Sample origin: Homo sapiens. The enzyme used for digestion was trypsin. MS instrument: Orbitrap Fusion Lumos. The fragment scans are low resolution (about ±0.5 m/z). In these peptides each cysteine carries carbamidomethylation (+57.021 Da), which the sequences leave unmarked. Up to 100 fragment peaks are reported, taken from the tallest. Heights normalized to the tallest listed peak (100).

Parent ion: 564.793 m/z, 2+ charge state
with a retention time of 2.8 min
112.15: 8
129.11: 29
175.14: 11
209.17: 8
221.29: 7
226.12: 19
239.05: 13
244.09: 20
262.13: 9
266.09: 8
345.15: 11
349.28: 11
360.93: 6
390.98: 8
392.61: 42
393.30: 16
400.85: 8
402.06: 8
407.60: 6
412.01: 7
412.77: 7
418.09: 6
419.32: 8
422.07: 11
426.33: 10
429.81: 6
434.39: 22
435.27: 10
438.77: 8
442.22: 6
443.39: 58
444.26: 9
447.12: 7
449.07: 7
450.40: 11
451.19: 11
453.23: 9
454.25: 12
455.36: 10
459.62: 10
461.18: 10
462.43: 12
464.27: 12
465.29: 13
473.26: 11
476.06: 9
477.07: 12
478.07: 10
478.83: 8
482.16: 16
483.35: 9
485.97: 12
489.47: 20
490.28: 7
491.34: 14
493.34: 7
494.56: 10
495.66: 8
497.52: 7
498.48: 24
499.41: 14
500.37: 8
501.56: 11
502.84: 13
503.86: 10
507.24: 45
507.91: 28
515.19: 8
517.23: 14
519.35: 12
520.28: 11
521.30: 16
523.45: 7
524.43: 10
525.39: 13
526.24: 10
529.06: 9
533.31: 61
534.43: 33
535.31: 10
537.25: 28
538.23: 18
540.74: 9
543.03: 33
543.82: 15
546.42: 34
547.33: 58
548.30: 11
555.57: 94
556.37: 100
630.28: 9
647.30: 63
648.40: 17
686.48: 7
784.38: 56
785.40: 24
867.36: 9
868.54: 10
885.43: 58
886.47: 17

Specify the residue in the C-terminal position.
R (arginine).

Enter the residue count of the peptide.
It has 10 residues.

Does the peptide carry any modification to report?
Negative.

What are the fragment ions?
y(1): 175.14
y(2): 262.13
y(3): 349.28
y(5): 533.31
y(6): 647.30
y(7): 784.38
y(7)++: 392.61
y(8): 885.43
y(8)++: 443.39
y(9)++: 507.24
b(2): 244.09
b(3): 345.15
b(4): 482.16
b(8): 867.36
y(6)-NH3: 630.28
b(2)-H2O: 226.12
b(4)-H2O: 464.27
b(4)-NH3: 465.29
a(4): 454.25
precursor-H2O++: 555.57
y(6) M+1: 648.40
y(7) M+1: 785.40
y(8) M+1: 886.47

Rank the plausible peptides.
DKTHNALSSR
Conf.: 0.99

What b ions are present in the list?
b2, b3, b4 and b8.